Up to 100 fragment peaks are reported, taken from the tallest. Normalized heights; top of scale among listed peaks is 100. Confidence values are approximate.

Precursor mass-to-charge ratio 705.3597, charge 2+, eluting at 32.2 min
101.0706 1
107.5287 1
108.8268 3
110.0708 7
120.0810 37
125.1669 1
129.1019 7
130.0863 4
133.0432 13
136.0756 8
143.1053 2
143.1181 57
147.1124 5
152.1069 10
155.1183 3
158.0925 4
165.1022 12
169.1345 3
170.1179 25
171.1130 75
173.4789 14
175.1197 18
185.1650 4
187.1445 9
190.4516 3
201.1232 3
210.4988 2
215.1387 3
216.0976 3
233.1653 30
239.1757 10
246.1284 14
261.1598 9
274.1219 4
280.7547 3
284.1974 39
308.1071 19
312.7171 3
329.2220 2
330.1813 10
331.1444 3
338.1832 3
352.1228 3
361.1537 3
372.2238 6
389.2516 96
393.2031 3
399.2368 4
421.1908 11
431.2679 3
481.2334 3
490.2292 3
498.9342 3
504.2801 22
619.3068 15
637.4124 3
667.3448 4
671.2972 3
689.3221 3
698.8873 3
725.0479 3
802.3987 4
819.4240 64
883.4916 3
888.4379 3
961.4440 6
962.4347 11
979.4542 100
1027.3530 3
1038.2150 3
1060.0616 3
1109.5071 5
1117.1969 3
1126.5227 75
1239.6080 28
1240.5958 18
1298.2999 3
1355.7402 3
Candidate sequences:
- AVLFC[Carbamidomethyl]LSDDK[hydroxyisobutyryl]R | 0.90
Modified residues: carbamidomethylation on C5 and hydroxyisobutyrylation on K10 | Molecular formula: C61H100N16O20S | Monoisotopic mass: 1408.7021 Da | Matched intensity: 76% | Backbone bonds with an ion: 8 of 10 | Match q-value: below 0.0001 | Source protein: Cofilin-2 (Cfl2, P45591) | Location: 35-45 | Taxon: Mus musculus | Stretches of unproven order: A1-V2, L6-S7
Marked peaks: 175.1197 [y1]; 389.2516 [y2]; 504.2801 [y3]; 619.3068 [y4]; 819.4240 [y6]; 979.4542 [y7]; 490.2292 [y7++]; 1126.5227 [y8]; 1239.6080 [y9]; 171.1130 [b2]; 284.1974 [b3]; 431.2679 [b4]; 158.0925 [y1-NH3]; 372.2238 [y2-NH3]; 802.3987 [y6-NH3]; 961.4440 [y7-H2O]; 962.4347 [y7-NH3]; 888.4379 [b8-H2O]; 143.1181 [a2]; 201.1232 [int. LS]; 233.1653 [int. LF-CO]; 246.1284 [int. C[Carbamidomethyl]L-CO]; 261.1598 [int. LF]; 274.1219 [int. C[Carbamidomethyl]L]; 308.1071 [int. FC[Carbamidomethyl]]; 361.1537 [int. C[Carbamidomethyl]LS]; 421.1908 [int. LFC[Carbamidomethyl]]; 120.0810 [immonium F]; 133.0432 [immonium C(cam)]

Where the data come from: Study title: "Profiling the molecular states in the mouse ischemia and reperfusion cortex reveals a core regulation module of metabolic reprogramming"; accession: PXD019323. The specimen is from Mus musculus. The enzyme used for digestion was trypsin. Fragment spectra were generated by HCD and measured on Q Exactive Plus.